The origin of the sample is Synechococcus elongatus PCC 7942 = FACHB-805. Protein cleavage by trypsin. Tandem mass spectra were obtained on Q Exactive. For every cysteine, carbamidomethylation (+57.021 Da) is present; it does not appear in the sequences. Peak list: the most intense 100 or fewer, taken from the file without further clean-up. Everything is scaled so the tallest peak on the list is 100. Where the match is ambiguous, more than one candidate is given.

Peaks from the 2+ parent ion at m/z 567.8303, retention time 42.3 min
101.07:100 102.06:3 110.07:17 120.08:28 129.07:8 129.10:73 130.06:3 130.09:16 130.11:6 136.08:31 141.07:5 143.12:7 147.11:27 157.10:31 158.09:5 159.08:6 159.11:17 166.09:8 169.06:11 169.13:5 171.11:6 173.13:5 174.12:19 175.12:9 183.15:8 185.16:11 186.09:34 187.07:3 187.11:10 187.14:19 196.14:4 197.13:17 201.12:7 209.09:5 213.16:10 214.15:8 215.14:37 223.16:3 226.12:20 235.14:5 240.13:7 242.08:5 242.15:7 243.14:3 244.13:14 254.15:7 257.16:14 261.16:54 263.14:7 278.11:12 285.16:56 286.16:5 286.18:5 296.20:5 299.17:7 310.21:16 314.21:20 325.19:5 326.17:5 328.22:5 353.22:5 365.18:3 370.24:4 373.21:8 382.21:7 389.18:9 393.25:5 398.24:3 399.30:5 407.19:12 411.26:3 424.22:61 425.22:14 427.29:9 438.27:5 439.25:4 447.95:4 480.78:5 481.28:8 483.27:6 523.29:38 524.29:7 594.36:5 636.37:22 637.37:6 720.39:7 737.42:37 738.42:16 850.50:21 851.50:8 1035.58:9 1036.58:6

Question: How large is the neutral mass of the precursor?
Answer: The calculation (m/z − 1.00728) × 2 returns 1133.646 Da.

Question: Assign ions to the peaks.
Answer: [(101.07, "Q immonium"), (129.10, "a2"), (424.22, "y3"), (285.16, "b3"), (261.16, "y2"), (523.29, "y4"), (737.42, "y6"), (215.14, "int(LT)"), (186.09, "int(GQ)"), (157.10, "b2"), (136.08, "Y immonium"), (147.11, "y1"), (636.37, "y5"), (850.50, "y7"), (314.21, "int(TLV)"), (187.14, "int(LT-CO)"), (197.13, "int(LT-H2O)"), (738.42, "y6 isotope"), (130.09, "y1-NH3"), (310.21, "int(LTL-H2O)"), (257.16, "a3"), (244.13, "y2-NH3"), (425.22, "y3 isotope"), (278.11, "int(YN)"), (407.19, "y3-NH3"), (185.16, "int(LV-CO)"), (213.16, "int(LV)"), (1035.58, "y9"), (427.29, "int(LTLV)"), (481.28, "b5-H2O"), (214.15, "int(QL-CO)"), (851.50, "y7 isotope"), (299.17, "int(GQL)"), (242.15, "int(QL)"), (720.39, "y6-NH3"), (263.14, "int(VY)"), (524.29, "y4 isotope"), (637.37, "y5 isotope"), (130.11, "a2 isotope"), (1036.58, "y9 isotope"), (286.16, "b3 isotope"), (296.20, "int(TLV-H2O)"), (480.78, "y8-H2O^2"), (328.22, "int(LTL)"), (158.09, "int(GQ-CO)"), (235.14, "int(VY-CO)"), (594.36, "b6-H2O"), (370.24, "a4"), (398.24, "b4"), (243.14, "y2-H2O")]

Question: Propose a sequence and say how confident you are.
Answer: VGQLTLVYNK
Estimated probability: 99%

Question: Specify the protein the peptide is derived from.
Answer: ATP synthase gamma chain (atpG, Q31RF0), residues 285 to 294; the same sequence is also encoded elsewhere (other genes: 1).

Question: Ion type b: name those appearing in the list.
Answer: b2, b3 and b4.